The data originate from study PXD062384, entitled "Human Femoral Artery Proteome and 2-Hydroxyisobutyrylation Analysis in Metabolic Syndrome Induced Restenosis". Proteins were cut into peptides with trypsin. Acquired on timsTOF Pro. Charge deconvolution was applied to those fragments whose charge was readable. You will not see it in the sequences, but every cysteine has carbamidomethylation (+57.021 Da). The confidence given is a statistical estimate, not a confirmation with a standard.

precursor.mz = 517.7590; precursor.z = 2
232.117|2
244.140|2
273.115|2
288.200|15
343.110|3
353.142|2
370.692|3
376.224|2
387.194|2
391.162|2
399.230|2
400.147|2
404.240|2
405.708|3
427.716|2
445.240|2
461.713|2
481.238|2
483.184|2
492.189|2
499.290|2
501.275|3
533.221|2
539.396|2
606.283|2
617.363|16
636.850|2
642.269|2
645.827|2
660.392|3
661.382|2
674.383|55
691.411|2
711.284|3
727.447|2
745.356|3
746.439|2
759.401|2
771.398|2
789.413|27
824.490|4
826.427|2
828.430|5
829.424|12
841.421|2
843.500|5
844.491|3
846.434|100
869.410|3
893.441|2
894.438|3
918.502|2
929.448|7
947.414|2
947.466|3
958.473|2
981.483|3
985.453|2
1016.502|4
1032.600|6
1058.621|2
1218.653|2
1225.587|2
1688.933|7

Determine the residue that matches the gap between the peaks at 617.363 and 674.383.
The residue mass of glycine (G) is 57.021, which matches the gap of 57.020.

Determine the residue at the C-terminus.
Arginine [R].

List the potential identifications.
* STGDGTLDIR: 99%

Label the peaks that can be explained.
y8 (846.43), y6 (674.38), y7 (789.41), y5 (617.36), y2 (288.20), y8-H2O (828.43), y7-H2O (771.40), y4-NH3 (499.29), b5-H2O (400.15)